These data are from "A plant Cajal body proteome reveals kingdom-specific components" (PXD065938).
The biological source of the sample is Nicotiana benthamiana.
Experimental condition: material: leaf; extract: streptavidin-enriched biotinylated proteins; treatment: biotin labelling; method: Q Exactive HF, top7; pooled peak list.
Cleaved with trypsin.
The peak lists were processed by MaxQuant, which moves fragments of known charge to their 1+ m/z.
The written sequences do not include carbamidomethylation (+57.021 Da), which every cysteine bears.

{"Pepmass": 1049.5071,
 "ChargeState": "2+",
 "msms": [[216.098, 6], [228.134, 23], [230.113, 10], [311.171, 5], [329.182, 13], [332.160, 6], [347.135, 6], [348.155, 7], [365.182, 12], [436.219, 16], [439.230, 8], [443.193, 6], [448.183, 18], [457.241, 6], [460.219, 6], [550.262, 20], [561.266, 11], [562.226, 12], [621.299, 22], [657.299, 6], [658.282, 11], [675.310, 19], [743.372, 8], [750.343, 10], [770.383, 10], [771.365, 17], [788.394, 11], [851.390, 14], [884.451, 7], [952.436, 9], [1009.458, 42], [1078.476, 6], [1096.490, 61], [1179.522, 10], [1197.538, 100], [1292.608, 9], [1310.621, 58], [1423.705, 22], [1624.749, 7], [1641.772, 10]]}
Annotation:
365.18,y(3)
1197.54,y(11)
1310.62,y(12)
228.13,b(2)
788.39,b(7)
348.16,y(3)-17
1179.52,y(11)-18
1292.61,y(12)-18
770.38,b(7)-18
771.37,b(7)-17
884.45,b(8)-17
Likeliest peptide: NLVSWTSIISGYAM[Oxidation]HGM[Oxidation]AK
Confidence: 30%
Other contenders: NLVSWTSIISGYAMH[Oxidation]GM[Oxidation]AK, 5%; anything else, 65%
The fragments leave the site open.